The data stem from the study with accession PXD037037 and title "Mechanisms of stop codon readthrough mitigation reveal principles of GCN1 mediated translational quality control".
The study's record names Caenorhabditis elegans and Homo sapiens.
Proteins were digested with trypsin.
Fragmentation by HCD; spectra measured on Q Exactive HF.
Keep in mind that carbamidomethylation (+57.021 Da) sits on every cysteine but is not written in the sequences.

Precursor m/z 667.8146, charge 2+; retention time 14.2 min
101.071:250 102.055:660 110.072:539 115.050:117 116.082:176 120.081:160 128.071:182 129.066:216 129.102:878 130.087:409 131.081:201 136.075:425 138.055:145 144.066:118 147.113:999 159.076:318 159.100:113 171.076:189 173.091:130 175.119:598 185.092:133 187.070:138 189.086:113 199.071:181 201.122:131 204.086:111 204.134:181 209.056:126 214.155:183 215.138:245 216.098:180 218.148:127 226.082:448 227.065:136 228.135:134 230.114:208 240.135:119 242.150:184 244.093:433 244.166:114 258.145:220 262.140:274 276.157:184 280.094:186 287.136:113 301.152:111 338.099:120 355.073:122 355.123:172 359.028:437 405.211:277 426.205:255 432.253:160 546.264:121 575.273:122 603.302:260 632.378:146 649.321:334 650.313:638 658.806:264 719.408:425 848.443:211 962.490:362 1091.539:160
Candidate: ENENESSLREK
ID confidence: very strong
Mods: none; Theoretical neutral mass: 1333.6110 Da; Share of listed intensity explained: 42%; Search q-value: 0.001; Neutral mass: 1333.615 Da
Fragment annotation: {"102.06": "a1", "129.10": "y1-H2O", "130.09": "y1-NH3", "147.11": "y1", "216.10": "a2", "226.08": "b2-H2O", "227.07": "b2-NH3", "244.09": "b2", "258.15": "y2-H2O", "276.16": "y2", "355.12": "b3-H2O", "432.25": "y3", "546.26": "y9(2+)", "603.30": "y10(2+)", "632.38": "y5", "658.81": "prec-H2O(2+)", "719.41": "y6", "848.44": "y7", "962.49": "y8", "1091.54": "y9"}